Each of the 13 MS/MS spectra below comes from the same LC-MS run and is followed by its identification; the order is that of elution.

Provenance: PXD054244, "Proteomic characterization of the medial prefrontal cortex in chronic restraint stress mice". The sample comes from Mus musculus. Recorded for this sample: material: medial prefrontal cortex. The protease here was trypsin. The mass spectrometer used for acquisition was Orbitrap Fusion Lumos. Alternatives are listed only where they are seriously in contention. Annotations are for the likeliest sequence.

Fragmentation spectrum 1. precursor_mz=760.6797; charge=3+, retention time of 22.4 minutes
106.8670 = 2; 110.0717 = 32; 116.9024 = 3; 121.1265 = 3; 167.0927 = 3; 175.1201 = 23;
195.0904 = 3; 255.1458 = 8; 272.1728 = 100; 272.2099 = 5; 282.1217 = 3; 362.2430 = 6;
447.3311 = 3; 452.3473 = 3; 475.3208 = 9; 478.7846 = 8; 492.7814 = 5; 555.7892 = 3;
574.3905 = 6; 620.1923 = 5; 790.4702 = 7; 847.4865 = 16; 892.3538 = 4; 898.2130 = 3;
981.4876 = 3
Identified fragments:
  110.0717 imm(H)
  167.0927 internal-GH-CO
  175.1201 y1
  195.0904 internal-GH
  255.1458 y2-NH3
  272.1728 y2
  282.1217 internal-GHS
  362.2430 b1
  447.3311 a2
  475.3208 b2
  492.7814 b7²⁺
  555.7892 b9-H2O²⁺
  574.3905 b3
  790.4702 b5
  847.4865 b6
Top hit: [TMTpro]-GIVTDGHSGC[Carbamidomethyl]TPC[Carbamidomethyl]SC[Carbamidomethyl]DPR
Estimated probability: 90%
Lower-ranked matches: none
Protein match: Agrin (Agrn, A2ASQ1)

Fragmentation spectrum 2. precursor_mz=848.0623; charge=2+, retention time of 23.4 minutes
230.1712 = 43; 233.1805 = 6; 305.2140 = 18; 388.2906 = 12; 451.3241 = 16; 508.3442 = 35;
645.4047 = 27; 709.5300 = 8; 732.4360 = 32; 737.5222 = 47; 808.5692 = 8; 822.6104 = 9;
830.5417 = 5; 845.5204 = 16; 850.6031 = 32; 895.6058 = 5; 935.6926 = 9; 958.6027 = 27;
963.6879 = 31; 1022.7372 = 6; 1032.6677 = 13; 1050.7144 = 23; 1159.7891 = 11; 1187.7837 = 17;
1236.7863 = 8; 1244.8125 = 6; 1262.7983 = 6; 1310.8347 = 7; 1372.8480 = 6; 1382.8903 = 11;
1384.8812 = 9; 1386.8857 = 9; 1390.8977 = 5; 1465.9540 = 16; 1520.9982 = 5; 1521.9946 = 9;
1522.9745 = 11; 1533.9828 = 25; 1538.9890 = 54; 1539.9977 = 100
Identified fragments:
  305.2140 intact tag
  451.3241 y1
  508.3442 y2
  645.4047 y3
  709.5300 a1
  732.4360 y4
  737.5222 b1
  822.6104 a2
  845.5204 y5
  850.6031 b2
  935.6926 a3
  958.6027 y6
  963.6879 b3
  1050.7144 b4
  1159.7891 a5
  1187.7837 b5
  1244.8125 b6
Top hit: [TMTpro]-K[TMTpro]LLSHGK[TMTpro]
Estimated probability: 98%
Lower-ranked matches: none
Protein match: Large ribosomal subunit protein eL6 (Rpl6, P47911)

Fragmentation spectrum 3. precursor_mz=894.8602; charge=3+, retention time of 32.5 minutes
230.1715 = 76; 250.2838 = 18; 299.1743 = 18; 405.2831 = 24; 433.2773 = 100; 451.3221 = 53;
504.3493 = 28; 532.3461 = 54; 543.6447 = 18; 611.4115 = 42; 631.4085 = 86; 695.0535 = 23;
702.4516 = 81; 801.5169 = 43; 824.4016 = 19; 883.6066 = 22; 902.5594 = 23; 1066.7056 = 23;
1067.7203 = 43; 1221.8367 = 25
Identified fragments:
  405.2831 a1
  433.2773 b1
  451.3221 y1
  504.3493 a2
  532.3461 b2
  611.4115 y6²⁺
  631.4085 b3
  702.4516 b4
  801.5169 b5
  883.6066 y2
  902.5594 b6
  1221.8367 y6
Top hit: [TMTpro]-QVVAVTGDGTNDGPALK[TMTpro]K[TMTpro]
Estimated probability: 99%
Lower-ranked matches: none

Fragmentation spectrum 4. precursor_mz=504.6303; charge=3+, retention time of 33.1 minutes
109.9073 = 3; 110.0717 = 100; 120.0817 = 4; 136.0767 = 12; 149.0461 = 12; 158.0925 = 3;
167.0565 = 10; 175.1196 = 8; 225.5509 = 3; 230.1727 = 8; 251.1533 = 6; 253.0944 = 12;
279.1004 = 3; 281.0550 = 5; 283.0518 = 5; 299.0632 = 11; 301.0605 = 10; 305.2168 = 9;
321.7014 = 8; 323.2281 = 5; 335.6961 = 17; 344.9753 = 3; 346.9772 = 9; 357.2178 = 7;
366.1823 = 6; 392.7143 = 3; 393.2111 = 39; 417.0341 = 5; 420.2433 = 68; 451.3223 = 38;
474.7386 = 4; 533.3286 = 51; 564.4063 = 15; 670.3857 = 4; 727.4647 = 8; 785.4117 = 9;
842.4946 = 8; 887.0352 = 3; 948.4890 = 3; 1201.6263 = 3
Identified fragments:
  110.0717 imm(H)
  136.0767 imm(Y)
  251.1533 internal-IH
  253.0944 internal-HD
  279.1004 internal-DY
  305.2168 intact tag
  335.6961 b3²⁺
  393.2111 b4²⁺
  420.2433 b1
  451.3223 y1
  474.7386 b5²⁺
  533.3286 b2
  564.4063 y2
  670.3857 b3
  727.4647 y3
  785.4117 b4
  842.4946 y4
  948.4890 b5
Top hit: [TMTpro]-DIHDYIK[TMTpro]
Estimated probability: 95%
Lower-ranked matches: none

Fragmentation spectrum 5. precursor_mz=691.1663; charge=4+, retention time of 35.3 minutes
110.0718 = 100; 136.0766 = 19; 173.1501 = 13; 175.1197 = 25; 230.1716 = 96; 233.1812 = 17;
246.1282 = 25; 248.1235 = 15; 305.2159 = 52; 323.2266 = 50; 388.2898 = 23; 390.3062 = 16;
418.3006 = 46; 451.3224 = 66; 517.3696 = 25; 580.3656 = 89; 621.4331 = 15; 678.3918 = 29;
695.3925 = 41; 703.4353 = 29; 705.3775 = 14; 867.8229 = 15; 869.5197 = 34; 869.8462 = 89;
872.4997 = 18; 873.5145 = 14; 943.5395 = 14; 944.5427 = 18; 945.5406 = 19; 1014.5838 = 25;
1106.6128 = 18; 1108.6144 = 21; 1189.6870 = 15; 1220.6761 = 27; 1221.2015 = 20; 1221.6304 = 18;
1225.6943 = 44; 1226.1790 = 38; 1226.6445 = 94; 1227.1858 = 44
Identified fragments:
  305.2159 intact tag
  390.3062 a1
  418.3006 b1
  451.3224 y1
  517.3696 b2
  580.3656 y2
  703.4353 b4
Top hit: [TMTpro]-LVGEIK[TMTpro]EEEK[TMTpro]NEK[TMTpro]
Estimated probability: 90%
Lower-ranked matches: none
Protein match: Protein SGT1 homolog (Sugt1, Q9CX34)

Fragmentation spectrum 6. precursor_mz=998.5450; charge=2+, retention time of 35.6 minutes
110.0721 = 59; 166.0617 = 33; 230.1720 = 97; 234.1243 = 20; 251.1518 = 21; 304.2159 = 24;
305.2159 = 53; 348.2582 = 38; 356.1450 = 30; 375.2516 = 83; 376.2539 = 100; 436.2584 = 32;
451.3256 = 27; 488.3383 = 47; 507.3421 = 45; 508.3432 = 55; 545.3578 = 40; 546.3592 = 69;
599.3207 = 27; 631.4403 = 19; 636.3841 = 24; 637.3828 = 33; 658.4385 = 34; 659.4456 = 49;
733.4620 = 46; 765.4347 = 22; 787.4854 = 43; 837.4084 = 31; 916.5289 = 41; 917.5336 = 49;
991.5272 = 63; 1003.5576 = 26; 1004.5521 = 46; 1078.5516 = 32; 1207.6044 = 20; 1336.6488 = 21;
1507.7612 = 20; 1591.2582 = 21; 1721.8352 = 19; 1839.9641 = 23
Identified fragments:
  305.2159 intact tag
  348.2582 a1
  356.1450 internal-PEE
  376.2539 b1
  451.3256 y1
  508.3432 y2
  546.3592 b3
  637.3828 y3
  659.4456 b4
  917.5336 b6
  1004.5521 b7
  1507.7612 y11
Top hit: [TMTpro]-ALGLEESPEEEGK[TMTpro]
Estimated probability: 99%
Lower-ranked matches: none
Protein match: Microtubule-associated protein 1A (Map1a, Q9QYR6)

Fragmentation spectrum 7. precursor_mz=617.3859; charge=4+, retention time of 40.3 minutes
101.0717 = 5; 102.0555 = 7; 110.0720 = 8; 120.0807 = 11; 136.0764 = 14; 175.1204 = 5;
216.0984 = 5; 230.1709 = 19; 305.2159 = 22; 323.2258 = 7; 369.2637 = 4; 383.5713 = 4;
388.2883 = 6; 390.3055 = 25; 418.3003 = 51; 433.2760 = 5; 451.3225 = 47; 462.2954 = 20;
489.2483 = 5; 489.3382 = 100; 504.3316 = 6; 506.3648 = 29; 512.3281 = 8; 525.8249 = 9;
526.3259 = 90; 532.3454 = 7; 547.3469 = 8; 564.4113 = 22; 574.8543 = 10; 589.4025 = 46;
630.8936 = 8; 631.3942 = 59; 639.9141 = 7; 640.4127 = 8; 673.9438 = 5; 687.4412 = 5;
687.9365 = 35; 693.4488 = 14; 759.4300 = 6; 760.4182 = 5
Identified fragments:
  101.0717 imm(Q)
  102.0555 imm(E)
  305.2159 intact tag
  369.2637 b1²⁺
  451.3225 y1
  462.2954 b3²⁺
  526.3259 b4²⁺
  564.4113 y2
  574.8543 b5²⁺
  631.3942 b6²⁺
  687.9365 b7²⁺
  693.4488 y3
Top hit: [TMTpro]-K[TMTpro]GEQPLLLTNAELK[TMTpro]
Estimated probability: 99%
Lower-ranked matches: none
Protein match: Solute carrier family 22 member 23 (Slc22a23, Q3UHH2)

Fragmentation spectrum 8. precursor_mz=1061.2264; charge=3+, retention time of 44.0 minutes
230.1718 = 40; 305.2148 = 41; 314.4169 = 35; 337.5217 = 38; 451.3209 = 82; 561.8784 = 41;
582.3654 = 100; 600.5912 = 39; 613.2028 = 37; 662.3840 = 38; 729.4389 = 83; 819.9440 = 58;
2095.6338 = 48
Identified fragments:
  305.2148 intact tag
  451.3209 y1
  582.3654 y2
  662.3840 b6²⁺
  729.4389 y3
  819.9440 b9²⁺
Top hit: [TMTpro]-K[TMTpro]QQNESAEDEQELSEVFMK[TMTpro]
Estimated probability: 90%
Lower-ranked matches: none
Protein match: DNA-directed RNA polymerase II subunit RPB4 (Polr2d, Q9D7M8)

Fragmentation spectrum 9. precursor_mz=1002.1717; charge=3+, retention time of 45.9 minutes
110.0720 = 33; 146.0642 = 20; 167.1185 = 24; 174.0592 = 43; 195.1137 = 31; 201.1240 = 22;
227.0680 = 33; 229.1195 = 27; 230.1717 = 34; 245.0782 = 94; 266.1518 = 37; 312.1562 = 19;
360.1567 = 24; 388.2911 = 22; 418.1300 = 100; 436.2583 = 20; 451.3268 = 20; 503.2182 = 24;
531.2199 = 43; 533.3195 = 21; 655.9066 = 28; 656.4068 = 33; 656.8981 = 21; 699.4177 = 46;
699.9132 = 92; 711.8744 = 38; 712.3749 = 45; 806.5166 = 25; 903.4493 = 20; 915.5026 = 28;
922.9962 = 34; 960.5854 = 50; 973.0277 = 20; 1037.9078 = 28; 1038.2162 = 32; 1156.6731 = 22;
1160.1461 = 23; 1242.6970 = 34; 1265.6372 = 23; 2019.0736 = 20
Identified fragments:
  146.0642 a1
  174.0592 b1
  266.1518 internal-PPA
  418.1300 b3
  451.3268 y1
  503.2182 a4
  531.2199 b4
  655.9066 y9²⁺
  656.4068 y9²⁺ isotope
  699.4177 y10²⁺
  922.9962 y15²⁺
  960.5854 y6
Top hit: [Acetyl]-MEDIDQSSLVSSSADSPPRPPPAFK[TMTpro]
Estimated probability: 90%
Lower-ranked matches: none
Protein match: Reticulon-4 (Rtn4, Q99P72)

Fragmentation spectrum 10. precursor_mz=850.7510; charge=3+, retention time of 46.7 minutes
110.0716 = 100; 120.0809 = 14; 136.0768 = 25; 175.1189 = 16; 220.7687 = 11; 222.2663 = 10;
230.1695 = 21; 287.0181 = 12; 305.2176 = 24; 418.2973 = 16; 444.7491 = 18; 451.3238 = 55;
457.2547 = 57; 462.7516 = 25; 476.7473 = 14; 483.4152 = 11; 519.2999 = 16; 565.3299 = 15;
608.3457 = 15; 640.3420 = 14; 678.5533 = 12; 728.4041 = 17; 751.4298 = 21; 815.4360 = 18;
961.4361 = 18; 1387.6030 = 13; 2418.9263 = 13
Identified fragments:
  110.0716 imm(H)
  120.0809 imm(F)
  136.0768 imm(Y)
  175.1189 y1
  418.2973 b1
  457.2547 y4
  476.7473 b5²⁺
  565.3299 b2
  640.3420 b8²⁺
  728.4041 b3
  751.4298 b4-CH4SO
  815.4360 b4
  961.4361 y8
Top hit: [TMTpro]-IM[Oxidation]YSHLVDYFPEYDGPQR
Estimated probability: 99%
Lower-ranked matches: none
Protein match: Guanine nucleotide-binding protein G(q) subunit alpha (Gnaq, P21279)

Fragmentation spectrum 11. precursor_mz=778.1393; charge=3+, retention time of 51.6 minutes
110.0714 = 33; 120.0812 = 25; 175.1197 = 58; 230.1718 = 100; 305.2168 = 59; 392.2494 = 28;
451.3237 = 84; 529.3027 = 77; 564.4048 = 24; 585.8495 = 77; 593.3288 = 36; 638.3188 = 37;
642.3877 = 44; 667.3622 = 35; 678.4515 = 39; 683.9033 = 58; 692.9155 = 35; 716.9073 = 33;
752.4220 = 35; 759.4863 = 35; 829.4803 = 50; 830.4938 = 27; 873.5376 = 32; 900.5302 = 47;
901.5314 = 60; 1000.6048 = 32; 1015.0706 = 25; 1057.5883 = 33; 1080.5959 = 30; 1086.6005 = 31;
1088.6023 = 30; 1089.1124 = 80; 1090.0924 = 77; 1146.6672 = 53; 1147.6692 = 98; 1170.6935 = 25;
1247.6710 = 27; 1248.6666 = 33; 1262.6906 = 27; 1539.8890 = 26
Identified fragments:
  305.2168 intact tag
  451.3237 y1
  529.3027 b6²⁺
  564.4048 y2
  585.8495 b7²⁺
  642.3877 b8²⁺
  678.4515 y3
  683.9033 b9-H2O²⁺
  692.9155 b9²⁺
  1057.5883 b6
  1170.6935 b7
Top hit: [TMTpro]-RPQLEELITAAQNLK[TMTpro]
Estimated probability: 99%
Lower-ranked matches: none
Protein match: Dystrophin (Dmd, P11531)

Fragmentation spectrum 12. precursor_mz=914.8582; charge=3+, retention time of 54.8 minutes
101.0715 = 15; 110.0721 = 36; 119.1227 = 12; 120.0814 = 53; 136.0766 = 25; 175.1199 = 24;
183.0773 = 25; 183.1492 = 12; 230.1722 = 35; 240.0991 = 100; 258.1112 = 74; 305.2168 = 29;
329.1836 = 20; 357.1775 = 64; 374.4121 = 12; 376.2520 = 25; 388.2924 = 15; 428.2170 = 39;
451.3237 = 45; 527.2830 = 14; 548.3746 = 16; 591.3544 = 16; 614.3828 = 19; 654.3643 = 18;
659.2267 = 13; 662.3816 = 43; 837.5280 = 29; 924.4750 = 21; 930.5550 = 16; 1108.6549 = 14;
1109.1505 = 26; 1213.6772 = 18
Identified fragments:
  120.0814 imm(F)
  175.1199 y1
  183.0773 b2-H2O
  240.0991 b3-H2O
  258.1112 b3
  305.2168 intact tag
  329.1836 a4
  357.1775 b4
  428.2170 b5
  527.2830 b6
  837.5280 y4
  1108.6549 y14²⁺
  1109.1505 y14²⁺ isotope
  1213.6772 y7
Top hit: [Acetyl]-ASGVAVSDGVIK[TMTpro]VFNDMK[TMTpro]VR
Estimated probability: 90%
Lower-ranked matches: none
Protein match: Cofilin-1 (Cfl1, P18760)

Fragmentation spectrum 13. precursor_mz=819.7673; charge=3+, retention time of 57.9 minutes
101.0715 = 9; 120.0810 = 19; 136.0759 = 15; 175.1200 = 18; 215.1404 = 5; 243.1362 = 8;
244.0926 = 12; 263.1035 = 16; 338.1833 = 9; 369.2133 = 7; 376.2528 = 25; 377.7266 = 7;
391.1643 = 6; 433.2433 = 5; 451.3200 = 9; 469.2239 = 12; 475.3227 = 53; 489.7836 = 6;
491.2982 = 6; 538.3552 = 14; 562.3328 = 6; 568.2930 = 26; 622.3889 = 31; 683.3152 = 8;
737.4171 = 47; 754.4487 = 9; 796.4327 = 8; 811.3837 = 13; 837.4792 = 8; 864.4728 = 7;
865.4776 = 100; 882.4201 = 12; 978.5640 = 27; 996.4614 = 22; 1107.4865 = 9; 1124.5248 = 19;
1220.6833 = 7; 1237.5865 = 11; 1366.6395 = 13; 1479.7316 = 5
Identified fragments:
  101.0715 imm(Q)
  120.0810 imm(F)
  136.0759 imm(Y)
  175.1200 y1
  215.1404 internal-IE-CO
  243.1362 internal-IE
  244.0926 internal-DQ
  263.1035 internal-FD
  338.1833 y2
  376.2528 b1
  391.1643 internal-FDQ
  469.2239 y3
  475.3227 b2
  568.2930 y4
  622.3889 b3
  683.3152 y5
  737.4171 b4
  811.3837 y6
  837.4792 a5
  865.4776 b5
  882.4201 y7
  978.5640 b6
  996.4614 y8
  1107.4865 y9-NH3
  1124.5248 y9
  1220.6833 b8
  1237.5865 y10
  1366.6395 y11
  1479.7316 y12
Top hit: [TMTpro]-AVFDQIIELQNAQDVMYR
Estimated probability: 99%
Lower-ranked matches: none